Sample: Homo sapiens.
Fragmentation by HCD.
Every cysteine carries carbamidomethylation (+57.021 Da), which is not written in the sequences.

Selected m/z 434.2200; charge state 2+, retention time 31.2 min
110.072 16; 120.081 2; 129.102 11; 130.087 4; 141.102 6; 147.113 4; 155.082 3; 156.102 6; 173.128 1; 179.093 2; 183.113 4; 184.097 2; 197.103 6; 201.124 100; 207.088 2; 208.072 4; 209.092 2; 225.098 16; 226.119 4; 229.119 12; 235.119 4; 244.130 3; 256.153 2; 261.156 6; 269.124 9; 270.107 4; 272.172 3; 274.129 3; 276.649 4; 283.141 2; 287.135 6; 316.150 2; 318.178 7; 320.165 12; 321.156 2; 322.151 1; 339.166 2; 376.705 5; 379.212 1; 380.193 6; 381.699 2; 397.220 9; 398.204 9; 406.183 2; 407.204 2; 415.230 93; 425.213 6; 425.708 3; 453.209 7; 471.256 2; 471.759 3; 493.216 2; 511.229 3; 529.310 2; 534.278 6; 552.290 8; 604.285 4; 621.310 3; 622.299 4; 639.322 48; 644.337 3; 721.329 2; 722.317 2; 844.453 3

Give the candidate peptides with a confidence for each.
DISHPGNK, high

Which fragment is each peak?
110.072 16 Imm-H; 120.081 2 unknown; 129.102 11 y1-H2O; 130.087 4 y1-NH3; 141.102 6 unknown; 147.113 4 y1; 155.082 3 internal-PG; 156.102 6 unknown; 173.128 1 unknown; 179.093 2 unknown; 183.113 4 unknown; 184.097 2 unknown; 197.103 6 internal-SH-CO; 201.124 100 a2; 207.088 2 internal-SH-H2O; 208.072 4 unknown; 209.092 2 unknown; 225.098 16 internal-SH; 226.119 4 unknown; 229.119 12 b2; 235.119 4 internal-HP; 244.130 3 y2-NH3; 256.153 2 unknown; 261.156 6 y2; 269.124 9 internal-PGN; 270.107 4 unknown; 272.172 3 unknown; 274.129 3 unknown; 276.649 4 y5^2+; 283.141 2 unknown; 287.135 6 unknown; 316.150 2 b3; 318.178 7 y3; 320.165 12 y6^2+; 321.156 2 unknown; 322.151 1 internal-SHP; 339.166 2 unknown; 376.705 5 y7^2+; 379.212 1 unknown; 380.193 6 unknown; 381.699 2 unknown; 397.220 9 y4-H2O; 398.204 9 y4-NH3; 406.183 2 internal-HPGN; 407.204 2 unknown; 415.230 93 y4; 425.213 6 prec-H2O^2+; 425.708 3 prec-NH3^2+; 453.209 7 b4; 471.256 2 unknown; 471.759 3 unknown; 493.216 2 unknown; 511.229 3 unknown; 529.310 2 unknown; 534.278 6 unknown; 552.290 8 y5; 604.285 4 unknown; 621.310 3 y6-H2O; 622.299 4 y6-NH3; 639.322 48 y6; 644.337 3 unknown; 721.329 2 b7; 722.317 2 unknown; 844.453 3 unknown

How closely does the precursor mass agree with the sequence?
Using the theoretical m/z of 434.2196, one obtains an error of +0.9 ppm.

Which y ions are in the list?
y1, y2, y3, y4, y5, y6 and y7.